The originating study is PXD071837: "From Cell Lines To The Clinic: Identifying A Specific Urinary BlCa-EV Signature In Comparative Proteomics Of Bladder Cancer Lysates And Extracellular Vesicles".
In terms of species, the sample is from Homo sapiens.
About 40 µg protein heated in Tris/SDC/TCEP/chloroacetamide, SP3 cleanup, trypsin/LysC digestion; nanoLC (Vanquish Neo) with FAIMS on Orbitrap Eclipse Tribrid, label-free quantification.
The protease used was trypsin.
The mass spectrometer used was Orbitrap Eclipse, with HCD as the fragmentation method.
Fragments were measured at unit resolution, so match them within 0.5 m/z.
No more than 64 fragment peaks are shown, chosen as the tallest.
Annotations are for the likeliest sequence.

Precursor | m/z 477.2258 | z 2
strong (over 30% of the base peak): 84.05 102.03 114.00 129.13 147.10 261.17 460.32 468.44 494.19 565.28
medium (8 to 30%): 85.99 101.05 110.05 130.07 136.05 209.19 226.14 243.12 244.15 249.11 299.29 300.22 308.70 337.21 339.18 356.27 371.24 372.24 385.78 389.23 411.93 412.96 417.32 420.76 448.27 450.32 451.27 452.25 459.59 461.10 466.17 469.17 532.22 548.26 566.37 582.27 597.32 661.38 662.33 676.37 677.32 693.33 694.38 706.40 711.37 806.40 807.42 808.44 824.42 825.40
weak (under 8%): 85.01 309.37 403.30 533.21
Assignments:
147.10 → y1 +K
261.17 → y2 +N
389.23 → y3 +Q
460.32 → y4 +A
597.32 → y5 +H
299.29 → y5++
711.37 → y6 +N
356.27 → y6++
420.76 → y7++ +E
114.00 → b1 +(+42.01)-A
243.12 → b2 +E
494.19 → b4 +NH
565.28 → b5 +A
693.33 → b6 +Q
807.42 → b7 +N
129.13 → y1-H2O
244.15 → y2-NH3
371.24 → y3-H2O
372.24 → y3-NH3
339.18 → b3-H2O
548.26 → b5-NH3
85.99 → a1
468.44 → parent-H2O++
110.05 → immonium H
566.37 → b5 13C
Proposed sequence: (+42.01)-AENHAQNK
Match confidence: near certain
Modified residues: acetylation on the N-terminus | Matched intensity: 50% | Protein: Motile sperm domain-containing protein 2 (MOSPD2, Q8NHP6) | Location: 2-9 | Precursor neutral mass: 952.437 Da | Stretches of unproven order: none